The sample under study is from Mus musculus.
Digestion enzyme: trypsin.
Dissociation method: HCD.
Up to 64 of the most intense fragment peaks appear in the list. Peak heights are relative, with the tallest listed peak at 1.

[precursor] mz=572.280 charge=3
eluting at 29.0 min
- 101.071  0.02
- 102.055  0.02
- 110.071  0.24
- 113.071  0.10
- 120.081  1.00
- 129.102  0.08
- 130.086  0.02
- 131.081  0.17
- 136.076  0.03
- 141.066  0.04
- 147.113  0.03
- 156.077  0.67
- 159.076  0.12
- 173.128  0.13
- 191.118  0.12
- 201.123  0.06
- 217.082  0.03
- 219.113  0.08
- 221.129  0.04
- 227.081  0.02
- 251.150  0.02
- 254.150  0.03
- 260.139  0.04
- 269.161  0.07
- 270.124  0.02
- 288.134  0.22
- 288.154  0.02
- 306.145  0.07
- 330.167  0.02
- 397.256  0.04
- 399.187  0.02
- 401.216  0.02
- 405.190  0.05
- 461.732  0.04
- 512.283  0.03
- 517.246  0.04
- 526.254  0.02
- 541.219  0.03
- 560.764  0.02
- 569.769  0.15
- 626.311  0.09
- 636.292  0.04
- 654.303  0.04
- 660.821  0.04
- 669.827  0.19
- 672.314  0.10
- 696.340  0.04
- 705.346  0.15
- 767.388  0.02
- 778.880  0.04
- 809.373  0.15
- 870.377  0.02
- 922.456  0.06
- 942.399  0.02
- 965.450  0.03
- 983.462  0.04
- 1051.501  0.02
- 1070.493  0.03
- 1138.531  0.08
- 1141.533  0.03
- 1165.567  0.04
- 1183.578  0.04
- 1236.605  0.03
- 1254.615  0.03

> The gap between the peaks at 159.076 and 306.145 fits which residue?
Observed difference: 147.069. Matching residue: phenylalanine (F). Residue mass: 147.068.

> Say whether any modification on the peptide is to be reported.
Yes, it is modified: carbamidomethylation on C11.

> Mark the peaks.
156.077 = y1 +H | 269.161 = y2 +L | 397.256 = y3 +K | 512.283 = y4 +D | 672.314 = y5 +C[+57.0215] | 809.373 = y6 +H | 405.190 = y6^2+ | 922.456 = y7 +L | 461.732 = y7^2+ | 1051.501 = y8 +E | 526.254 = y8^2+ | 1138.531 = y9 +S | 569.769 = y9^2+ | 626.311 = y10^2+ +L | 669.827 = y11^2+ +S | 705.346 = y12^2+ +A | 778.880 = y13^2+ +F | 159.076 = b2 +GT | 306.145 = b3 +F | 251.150 = y2-18 | 654.303 = y5-18 | 517.246 = y8-18^2+ | 560.764 = y9-18^2+ | 660.821 = y11-18^2+ | 696.340 = y12-18^2+ | 141.066 = b2-18 | 288.134 = b3-18 | 131.081 = a2 | 173.128 = internal SL-28 | 191.118 = internal FA-28 | 201.123 = internal SL | 217.082 = internal SE | 219.113 = internal FA | 288.154 = internal SLS | 330.167 = internal LSE | 541.219 = internal HC[+57.0215]DK | 102.055 = Imm-E | 110.071 = Imm-H | 120.081 = Imm-F

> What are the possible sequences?
GTFASLSELHC[+57.0215]DKLH (99%)

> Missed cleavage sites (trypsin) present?
missed=1; after K13.

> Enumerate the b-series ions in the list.
b2 and b3.

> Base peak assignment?
m/z 120.081 corresponds to Imm-F, i.e. the immonium ion of phenylalanine.

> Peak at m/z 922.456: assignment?
m/z 922.456 is due to y7, that is, the last 7 residues (LHCDKLH), charge 1+.